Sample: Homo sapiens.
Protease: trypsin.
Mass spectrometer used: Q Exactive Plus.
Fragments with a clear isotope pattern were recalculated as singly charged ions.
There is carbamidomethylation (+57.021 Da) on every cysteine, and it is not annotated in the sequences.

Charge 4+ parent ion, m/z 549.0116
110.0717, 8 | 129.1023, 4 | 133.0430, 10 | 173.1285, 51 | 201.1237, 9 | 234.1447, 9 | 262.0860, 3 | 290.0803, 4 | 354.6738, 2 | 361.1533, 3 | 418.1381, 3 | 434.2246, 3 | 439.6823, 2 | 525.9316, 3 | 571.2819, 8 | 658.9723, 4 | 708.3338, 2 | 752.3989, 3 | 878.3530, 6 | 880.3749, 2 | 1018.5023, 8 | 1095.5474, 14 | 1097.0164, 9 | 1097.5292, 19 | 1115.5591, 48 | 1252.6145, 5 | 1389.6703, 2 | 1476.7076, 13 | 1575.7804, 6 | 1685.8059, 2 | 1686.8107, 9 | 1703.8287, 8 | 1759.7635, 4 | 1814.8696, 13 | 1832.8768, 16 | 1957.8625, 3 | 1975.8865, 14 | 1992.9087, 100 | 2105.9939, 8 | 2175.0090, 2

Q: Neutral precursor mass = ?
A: Computed: 2192.017 Da. Method: (m/z − 1.00728) × 4.

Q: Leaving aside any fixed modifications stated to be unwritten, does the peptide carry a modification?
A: Negative.

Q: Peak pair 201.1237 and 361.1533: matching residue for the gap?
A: The spacing of 160.0296 matches cysteine (C) with carbamidomethylation, whose residue mass is 160.0306.

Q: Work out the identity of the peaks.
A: y2 +SK at 234.1447, y4 +AE at 434.2246, y5 +H at 571.2819, y6 +H at 708.3338, y6^2 at 354.6738, y10 at 1018.5023, y11 +P at 1115.5591, y12 +H at 1252.6145, y13 +H at 1389.6703, y14 +S at 1476.7076, y15 +V at 1575.7804, y15^3 at 525.9316, y16 +Q at 1703.8287, y17 +E at 1832.8768, y18 +C at 1992.9087, y19 +L at 2105.9939, b2 +SL at 201.1237, b3 +C at 361.1533, y1-H2O at 129.1023, y16-H2O at 1685.8059, y16-NH3 at 1686.8107, y17-H2O at 1814.8696, y18-NH3 at 1975.8865, a2 at 173.1285, precursor^2 at 1097.0164, CE-CO internal at 262.0860, CE internal at 290.0803, CEQ internal at 418.1381, H immonium at 110.0717, C(cam) immonium at 133.0430

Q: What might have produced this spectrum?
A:
#1 SLCEQVSHHPPAAAHHAESK 99%

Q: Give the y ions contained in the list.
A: y2, y4, y5, y6, y10, y11, y12, y13, y14, y15, y16, y17, y18 and y19.

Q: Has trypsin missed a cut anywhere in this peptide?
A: None present.